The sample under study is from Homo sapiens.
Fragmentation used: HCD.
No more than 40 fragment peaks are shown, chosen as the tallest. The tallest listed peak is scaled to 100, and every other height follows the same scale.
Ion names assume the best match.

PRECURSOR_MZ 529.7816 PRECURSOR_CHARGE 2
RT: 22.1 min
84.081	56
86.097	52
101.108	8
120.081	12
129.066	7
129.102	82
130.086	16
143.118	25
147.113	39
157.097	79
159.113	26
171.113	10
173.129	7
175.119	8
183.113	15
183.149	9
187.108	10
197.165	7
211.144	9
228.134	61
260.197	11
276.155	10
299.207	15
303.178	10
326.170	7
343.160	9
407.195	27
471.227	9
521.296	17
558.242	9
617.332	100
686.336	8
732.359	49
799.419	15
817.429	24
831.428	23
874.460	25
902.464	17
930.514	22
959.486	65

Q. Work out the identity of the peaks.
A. 147.113 y1 +K, 276.155 y2 +E, 407.195 y3 +M, 617.332 y5 +PI, 732.359 y6 +D, 831.428 y7 +V, 902.464 y8 +A, 959.486 y9 +G, 157.097 b2 +VG, 228.134 b3 +A, 130.086 y1-NH3, 129.102 a2, 129.066 internal-GA, 143.118 internal-AV-CO, 171.113 internal-AV, 183.149 internal-PI-CO, 211.144 internal-PI, 326.170 internal-DPI, 343.160 internal-GAVD, 471.227 internal-PIME, 84.081 immonium K-NH3, 86.097 immonium L/I, 101.108 immonium K

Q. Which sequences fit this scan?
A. VGAVDPIMEK (0.99)

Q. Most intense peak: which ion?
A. The peak at m/z 617.332 is the ion y5, which here means the last 5 residues (PIMEK), charge 1+.

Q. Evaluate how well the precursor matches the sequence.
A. m/z (calc) = 529.7812; error = +0.8 ppm.